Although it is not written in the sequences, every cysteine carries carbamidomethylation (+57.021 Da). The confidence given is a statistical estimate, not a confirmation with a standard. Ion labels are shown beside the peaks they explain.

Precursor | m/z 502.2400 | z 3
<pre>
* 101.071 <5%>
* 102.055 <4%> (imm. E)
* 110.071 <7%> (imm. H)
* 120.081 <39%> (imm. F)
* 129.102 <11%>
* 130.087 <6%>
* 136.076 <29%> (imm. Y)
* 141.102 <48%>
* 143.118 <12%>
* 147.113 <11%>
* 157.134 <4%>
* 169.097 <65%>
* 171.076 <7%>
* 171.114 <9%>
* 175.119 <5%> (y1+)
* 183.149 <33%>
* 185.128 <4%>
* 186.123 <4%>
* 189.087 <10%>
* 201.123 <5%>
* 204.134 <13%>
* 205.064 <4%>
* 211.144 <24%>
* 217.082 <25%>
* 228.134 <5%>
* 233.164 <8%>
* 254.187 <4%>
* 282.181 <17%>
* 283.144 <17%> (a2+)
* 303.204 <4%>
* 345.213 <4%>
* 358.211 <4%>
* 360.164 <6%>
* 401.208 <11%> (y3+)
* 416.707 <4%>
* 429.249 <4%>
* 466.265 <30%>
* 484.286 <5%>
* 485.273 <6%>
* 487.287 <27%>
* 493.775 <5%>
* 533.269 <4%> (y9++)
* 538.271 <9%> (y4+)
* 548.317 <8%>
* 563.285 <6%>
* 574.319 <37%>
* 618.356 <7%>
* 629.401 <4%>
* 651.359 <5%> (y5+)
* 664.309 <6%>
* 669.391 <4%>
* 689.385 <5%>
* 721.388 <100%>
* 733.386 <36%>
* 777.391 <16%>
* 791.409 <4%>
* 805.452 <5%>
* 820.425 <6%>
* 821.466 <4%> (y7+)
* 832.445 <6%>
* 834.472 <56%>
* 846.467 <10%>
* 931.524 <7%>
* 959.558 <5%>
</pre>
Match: FYEDEGLIHPER (fairly high)
Chemical formula: C68H97N17O22 | Calculated mass: 1503.6994 Da | Precursor error: -0.8 ppm | Share of listed intensity explained: 15% | Bond coverage: 6 of 11 | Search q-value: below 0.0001 | Residues the ladder does not order: F1-E3, D4-E5, G6-L7, P10-E11
Likely co-fragmented peptide: APIFSPSVGK, 2+, precursor 501.78. Ions: y1+ 147.113, b2+ 169.097, y2+ 204.134, b3+ 282.181, y3+ 303.204, b4+ 429.249, y5+ 487.287, y6+ 574.319, y7+ 721.388, y8+ 834.472, y9+ 931.524

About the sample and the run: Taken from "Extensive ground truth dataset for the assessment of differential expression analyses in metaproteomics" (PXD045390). The sample was digested using trypsin. Instrument: Orbitrap Exploris 480; fragmentation: HCD.